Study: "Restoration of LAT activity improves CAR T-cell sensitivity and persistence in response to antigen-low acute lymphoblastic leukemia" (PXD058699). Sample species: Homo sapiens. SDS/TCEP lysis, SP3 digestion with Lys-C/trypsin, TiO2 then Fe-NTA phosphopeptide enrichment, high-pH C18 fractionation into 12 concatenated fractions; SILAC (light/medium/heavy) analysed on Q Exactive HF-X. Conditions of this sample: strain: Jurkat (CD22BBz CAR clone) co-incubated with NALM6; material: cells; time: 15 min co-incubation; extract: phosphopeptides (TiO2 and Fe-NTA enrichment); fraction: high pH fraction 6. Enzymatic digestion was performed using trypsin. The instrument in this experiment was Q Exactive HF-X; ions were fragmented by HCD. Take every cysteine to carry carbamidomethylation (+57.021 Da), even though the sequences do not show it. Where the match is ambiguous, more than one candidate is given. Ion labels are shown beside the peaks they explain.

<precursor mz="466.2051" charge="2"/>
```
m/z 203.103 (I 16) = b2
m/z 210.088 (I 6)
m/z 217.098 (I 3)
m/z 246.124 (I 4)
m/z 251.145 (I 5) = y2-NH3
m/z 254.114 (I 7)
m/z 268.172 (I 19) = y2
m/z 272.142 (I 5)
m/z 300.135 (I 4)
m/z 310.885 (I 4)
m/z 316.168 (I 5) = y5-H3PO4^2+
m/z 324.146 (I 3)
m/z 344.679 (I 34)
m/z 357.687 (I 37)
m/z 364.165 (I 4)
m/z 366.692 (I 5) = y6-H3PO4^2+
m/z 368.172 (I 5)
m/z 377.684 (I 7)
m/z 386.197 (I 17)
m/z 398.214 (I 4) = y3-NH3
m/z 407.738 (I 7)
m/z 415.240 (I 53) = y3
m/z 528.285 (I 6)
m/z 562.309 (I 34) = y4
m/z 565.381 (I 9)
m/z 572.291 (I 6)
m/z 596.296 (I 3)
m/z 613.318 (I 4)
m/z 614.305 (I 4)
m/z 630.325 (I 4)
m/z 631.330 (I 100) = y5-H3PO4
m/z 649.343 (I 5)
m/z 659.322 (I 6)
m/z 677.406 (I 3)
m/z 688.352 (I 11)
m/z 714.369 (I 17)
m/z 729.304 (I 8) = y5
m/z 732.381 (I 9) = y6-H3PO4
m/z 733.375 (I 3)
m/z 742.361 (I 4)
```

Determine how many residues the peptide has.
Peptide length = 7 residues.

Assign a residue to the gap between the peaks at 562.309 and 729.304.
The observed gap, 166.995, agrees with the residue mass of serine (S) with phosphorylation, 166.998.

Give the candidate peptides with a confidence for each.
1) TTS(ph)FFSR(+6) | 99%

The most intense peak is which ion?
Ion y5-H3PO4 is the peak at m/z 631.330: the last 5 residues (SFFSR), charge 1+ after loss of phosphoric acid.

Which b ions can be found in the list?
b2.